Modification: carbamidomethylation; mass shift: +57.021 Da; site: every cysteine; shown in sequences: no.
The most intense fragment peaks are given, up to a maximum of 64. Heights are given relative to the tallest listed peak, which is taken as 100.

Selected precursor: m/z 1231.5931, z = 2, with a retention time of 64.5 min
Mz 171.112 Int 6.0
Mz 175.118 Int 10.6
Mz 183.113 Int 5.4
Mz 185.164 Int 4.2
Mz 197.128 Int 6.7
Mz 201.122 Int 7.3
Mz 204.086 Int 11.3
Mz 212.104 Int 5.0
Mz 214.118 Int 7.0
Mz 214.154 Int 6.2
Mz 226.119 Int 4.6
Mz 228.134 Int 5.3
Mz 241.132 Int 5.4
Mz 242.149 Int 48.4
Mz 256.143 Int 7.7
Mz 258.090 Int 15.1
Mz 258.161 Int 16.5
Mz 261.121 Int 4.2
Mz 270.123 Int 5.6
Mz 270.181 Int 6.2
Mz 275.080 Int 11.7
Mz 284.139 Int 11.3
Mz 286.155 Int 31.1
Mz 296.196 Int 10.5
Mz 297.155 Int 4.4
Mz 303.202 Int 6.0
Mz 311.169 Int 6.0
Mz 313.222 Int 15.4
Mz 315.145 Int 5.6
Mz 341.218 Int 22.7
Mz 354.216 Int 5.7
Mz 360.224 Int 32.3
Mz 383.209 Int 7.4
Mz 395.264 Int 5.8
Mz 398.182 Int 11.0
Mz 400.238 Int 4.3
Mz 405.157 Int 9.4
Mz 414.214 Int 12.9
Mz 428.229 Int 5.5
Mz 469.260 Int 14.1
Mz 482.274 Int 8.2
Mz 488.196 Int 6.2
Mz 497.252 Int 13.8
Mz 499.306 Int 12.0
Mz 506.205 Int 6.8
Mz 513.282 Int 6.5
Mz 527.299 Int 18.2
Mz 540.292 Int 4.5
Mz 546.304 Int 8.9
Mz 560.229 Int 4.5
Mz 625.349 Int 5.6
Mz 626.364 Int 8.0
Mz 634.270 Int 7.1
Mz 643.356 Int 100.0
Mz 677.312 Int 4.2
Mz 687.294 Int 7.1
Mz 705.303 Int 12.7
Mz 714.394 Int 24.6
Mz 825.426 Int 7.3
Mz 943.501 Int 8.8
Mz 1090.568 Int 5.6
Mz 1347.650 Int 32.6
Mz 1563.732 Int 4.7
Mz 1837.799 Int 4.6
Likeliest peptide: AGIVWVNCSQPCFTQAPWGGVK
Certainty: firm
PTMs: only the fixed ones | Chemical formula: C111H164N30O30S2 | Error: +1.8 ppm | Intensity explained: 73% | Precursor neutral mass: 2461.172 Da | Order taken from the database: A1-I3, N7-Q10, P11-C12, T14-Q15, G20-K22
Interpreted peaks:
  171.11 int. GI
  214.12 int. VN
  214.15 a3
  226.12 int. QP
  242.15 b3
  256.14 int. PW-CO
  258.09 int. PC
  258.16 int. VW-CO
  270.18 int. GIV
  275.08 int. NC
  284.14 int. PW
  286.16 int. VW
  297.16 int. QAP
  303.20 y3
  313.22 a4
  341.22 b4
  360.22 y4
  398.18 int. PWGG
  405.16 int. PCF
  497.25 int. PWGGV
  499.31 a5
  506.21 int. PCFT
  527.30 b5
  546.30 y5
  560.23 int. WVNC
  626.36 b6
  634.27 int. PCFTQ
  643.36 y6
  705.30 int. PCFTQA
  714.39 y7
  825.43 y8-NH3
  943.50 y9
  1090.57 y10
  1347.65 y12

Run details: The peptides come from proteins digested with trypsin. Ions fragmented via HCD.